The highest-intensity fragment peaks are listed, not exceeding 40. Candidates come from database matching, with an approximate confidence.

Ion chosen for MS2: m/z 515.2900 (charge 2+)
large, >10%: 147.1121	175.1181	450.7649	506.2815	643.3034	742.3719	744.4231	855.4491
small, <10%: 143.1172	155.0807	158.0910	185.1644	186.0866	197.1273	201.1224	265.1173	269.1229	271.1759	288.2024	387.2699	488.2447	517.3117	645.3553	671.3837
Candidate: ERVEQ[Deamidated]VLR 0.98
Modifications: deamidation on Q5
Elemental formula: C43H76N14O15
Calculated monoisotopic mass: 1028.5615 Da
Mass error: +3.9 ppm
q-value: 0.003
Measured neutral mass: 1028.565 Da
Residues whose order the peaks leave open: E4-Q5
Peaks accounted for: y1 +R 175.1181, y2 +L 288.2024, y3 +V 387.2699, y5 +EQ[Deamidated] 645.3553, y6 +V 744.4231, y7^2+ +R 450.7649, b5 643.3034, b6 +V 742.3719, b7 +L 855.4491, y1-NH3 158.0910, y2-NH3 271.1759, b2-NH3 269.1229, precursor-H2O^2+ 506.2815

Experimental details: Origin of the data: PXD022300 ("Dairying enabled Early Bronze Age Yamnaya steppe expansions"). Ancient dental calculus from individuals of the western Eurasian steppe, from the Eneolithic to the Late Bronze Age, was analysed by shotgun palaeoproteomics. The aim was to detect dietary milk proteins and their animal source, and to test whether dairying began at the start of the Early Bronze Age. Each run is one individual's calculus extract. Experimental condition: organism: Homo sapiens; material: dental calculus (ancient). Digested with trypsin. Mass spectrometer: Q Exactive HF.